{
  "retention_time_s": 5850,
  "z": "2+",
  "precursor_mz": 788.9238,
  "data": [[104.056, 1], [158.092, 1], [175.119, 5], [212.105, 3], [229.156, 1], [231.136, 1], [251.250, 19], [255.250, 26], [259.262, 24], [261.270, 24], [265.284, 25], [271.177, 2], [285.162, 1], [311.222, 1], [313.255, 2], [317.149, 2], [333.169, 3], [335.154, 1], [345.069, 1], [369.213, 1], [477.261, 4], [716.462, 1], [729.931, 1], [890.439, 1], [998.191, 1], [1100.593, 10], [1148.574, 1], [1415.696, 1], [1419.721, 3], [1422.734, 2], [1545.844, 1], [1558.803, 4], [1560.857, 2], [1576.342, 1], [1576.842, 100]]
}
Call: (tmtpro)-GDPNMASAVAAIR [strong]
Theoretical neutral mass: 1575.8364 Da
Matched intensity: 44%
Backbone bonds with an ion: 3 of 12
Observed mass: 1575.833 Da
Labelled peaks:
1576.842,p
1100.593,y11
175.119,y1
477.261,b2
271.177,y2-NH3
890.439,b6
158.092,y1-NH3

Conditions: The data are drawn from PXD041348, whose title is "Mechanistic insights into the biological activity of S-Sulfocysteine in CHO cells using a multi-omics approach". Organism of origin: Cricetulus griseus. The sample: run type: fraction series; strain: CHO-K1 GS; material: cells; extract: tryptic peptides, high pH reversed-phase fraction; fraction: fraction 2. The enzyme used for digestion was trypsin. Source instrument: timsTOF Pro.